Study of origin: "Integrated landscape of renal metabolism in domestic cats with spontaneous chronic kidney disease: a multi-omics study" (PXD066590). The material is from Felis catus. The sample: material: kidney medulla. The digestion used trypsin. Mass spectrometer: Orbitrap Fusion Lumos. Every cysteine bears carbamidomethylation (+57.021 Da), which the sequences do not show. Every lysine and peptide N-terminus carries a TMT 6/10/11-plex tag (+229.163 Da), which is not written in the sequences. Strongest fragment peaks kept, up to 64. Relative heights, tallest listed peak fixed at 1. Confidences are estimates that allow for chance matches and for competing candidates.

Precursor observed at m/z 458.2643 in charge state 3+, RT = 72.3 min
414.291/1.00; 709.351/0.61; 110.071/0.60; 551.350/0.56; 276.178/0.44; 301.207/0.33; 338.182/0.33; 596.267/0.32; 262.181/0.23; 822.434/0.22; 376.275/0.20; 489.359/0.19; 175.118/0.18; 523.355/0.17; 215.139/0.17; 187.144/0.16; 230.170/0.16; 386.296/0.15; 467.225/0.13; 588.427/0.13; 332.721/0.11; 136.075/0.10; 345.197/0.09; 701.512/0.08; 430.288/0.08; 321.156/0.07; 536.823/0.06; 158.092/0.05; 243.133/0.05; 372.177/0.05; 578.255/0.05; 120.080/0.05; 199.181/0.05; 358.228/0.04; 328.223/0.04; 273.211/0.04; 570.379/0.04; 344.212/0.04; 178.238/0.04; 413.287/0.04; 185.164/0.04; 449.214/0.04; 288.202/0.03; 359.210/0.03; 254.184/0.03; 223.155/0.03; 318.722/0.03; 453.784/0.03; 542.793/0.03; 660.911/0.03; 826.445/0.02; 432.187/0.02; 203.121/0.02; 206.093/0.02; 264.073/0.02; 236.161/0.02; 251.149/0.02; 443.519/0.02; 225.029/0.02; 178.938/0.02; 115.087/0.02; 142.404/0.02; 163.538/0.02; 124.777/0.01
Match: ALHLLEEYR [firm, 99%]
Chemical formula: C60[13C]4H102N15[15N]O17; Monoisotopic mass: 1371.7713 Da; Share of listed intensity explained: 75%; Cleavages seen: 8 of 8; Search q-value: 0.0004; Taxon: Felis catus; Precursor neutral mass: 1371.771 Da
Fragment ions: 175.118 [y1]; 338.182 [y2]; 467.225 [y3]; 596.267 [y4]; 709.351 [y5]; 822.434 [y6]; 301.207 [b1]; 414.291 [b2]; 551.350 [b3]; 276.178 [b3++]; 332.721 [b4++]; 453.784 [b6++]; 158.092 [y1-NH3]; 321.156 [y2-NH3]; 449.214 [y3-H2O]; 578.255 [y4-H2O]; 273.211 [a1]; 386.296 [a2]; 523.355 [a3]; 215.139 [internal LE-CO]; 223.155 [internal LH-CO]; 243.133 [internal LE]; 251.149 [internal LH]; 372.177 [internal LEE]; 110.071 [H immonium]; 136.075 [Y immonium]; 230.170 [tag ion]